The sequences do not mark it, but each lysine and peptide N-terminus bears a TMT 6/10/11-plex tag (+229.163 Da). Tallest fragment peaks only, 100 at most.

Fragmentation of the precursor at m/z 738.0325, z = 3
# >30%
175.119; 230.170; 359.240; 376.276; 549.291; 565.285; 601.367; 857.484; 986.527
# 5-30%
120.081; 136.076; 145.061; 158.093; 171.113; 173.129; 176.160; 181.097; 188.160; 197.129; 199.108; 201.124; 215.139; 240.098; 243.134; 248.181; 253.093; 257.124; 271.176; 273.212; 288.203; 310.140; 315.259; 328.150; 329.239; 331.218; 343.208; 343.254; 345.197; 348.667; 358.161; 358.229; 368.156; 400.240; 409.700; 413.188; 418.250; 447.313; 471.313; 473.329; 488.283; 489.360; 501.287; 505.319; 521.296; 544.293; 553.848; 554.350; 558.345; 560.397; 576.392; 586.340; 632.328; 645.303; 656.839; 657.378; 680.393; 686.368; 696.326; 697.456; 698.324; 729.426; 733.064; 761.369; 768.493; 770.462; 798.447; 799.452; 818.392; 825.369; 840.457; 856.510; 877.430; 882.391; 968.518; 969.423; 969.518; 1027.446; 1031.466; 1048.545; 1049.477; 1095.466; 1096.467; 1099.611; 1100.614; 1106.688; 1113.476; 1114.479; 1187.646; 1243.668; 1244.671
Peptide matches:
- TSMM(+15.99)EGSGSLEQQLEALR, tentative
- TSM(+15.99)MEGSGSLEQQLEALR, tentative
The doubt is over which residue is modified.
From protein: Spectrin alpha chain (alpha-Spec, P13395) | Protein positions: 2174-2191 | Precursor neutral mass: 2211.076 Da
Fragment ions, assuming the first: whole tag (230.170), y1 (175.119), y8 (986.527), y7 (857.484), y3 (359.240), y5 (601.367), b3 (549.291), y6 (729.426), b4 (696.326), y4 (488.283), b2 (418.250), b5 (825.369), y2 (288.203), y7-NH3 (840.457), y9+i (1100.614), b5-CH4SO (761.369), b6 (882.391), b1 (331.218), b9-H2O+i (1096.467), b9+i (1114.479), b4-CH4SO (632.328), b9-H2O (1095.466), y9 (1099.611), b9 (1113.476), y11+i (1244.671), y8-H2O+i (969.518), y8-H2O (968.518), y1-NH3 (158.093), b6-CH4SO (818.392), b9-CH4SO (1049.477), a3 (521.296), y2-NH3 (271.176), y11 (1243.668), b7 (969.423), b2-H2O (400.240)

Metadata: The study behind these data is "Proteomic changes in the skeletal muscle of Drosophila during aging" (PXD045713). Derived from Drosophila melanogaster. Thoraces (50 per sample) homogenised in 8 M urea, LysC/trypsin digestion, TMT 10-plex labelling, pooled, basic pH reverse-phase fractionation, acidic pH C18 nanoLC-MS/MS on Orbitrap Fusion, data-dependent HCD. Experimental condition: run type: fraction series; strain: w1118; material: thorax (skeletal muscle), male; mixed conditions: age 1 week and 8 weeks; fraction: 15. Protein cleavage by trypsin. Peptides were fragmented with HCD and the spectra were recorded on Orbitrap Fusion.